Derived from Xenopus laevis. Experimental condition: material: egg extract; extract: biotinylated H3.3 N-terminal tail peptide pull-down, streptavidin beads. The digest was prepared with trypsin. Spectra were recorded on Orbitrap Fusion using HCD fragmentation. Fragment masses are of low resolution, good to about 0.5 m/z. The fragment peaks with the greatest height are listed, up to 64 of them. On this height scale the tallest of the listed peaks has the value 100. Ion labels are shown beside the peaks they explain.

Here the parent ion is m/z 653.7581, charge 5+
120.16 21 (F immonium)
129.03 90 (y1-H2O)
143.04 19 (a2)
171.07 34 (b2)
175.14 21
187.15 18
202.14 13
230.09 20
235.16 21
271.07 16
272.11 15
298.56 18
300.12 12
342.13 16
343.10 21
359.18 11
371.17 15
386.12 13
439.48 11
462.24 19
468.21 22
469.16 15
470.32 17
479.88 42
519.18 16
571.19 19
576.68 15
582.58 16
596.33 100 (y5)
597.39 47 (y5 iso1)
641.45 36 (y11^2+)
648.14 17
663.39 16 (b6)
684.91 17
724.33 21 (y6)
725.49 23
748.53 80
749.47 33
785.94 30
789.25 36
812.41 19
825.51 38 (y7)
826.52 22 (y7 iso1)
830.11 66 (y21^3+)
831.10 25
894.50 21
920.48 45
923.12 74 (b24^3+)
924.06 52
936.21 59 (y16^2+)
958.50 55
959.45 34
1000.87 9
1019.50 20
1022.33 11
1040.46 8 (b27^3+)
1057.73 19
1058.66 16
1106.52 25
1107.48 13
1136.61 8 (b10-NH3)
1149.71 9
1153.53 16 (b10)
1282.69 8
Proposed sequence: IGILHENFQTLKPEDTFEDVITKPPVRK
Assignment confidence: almost certain, 99%
Share of listed intensity explained: 39%; Protein: Dynein light intermediate chain (dync1li1.L, Q7ZXE7); Protein's organism: Xenopus laevis; Observed mass: 3263.754 Da; Residues whose order the peaks leave open: I1-G2, I3-E6, F8-T10, L11-K12, P13-F17, E18-I21, P25-R27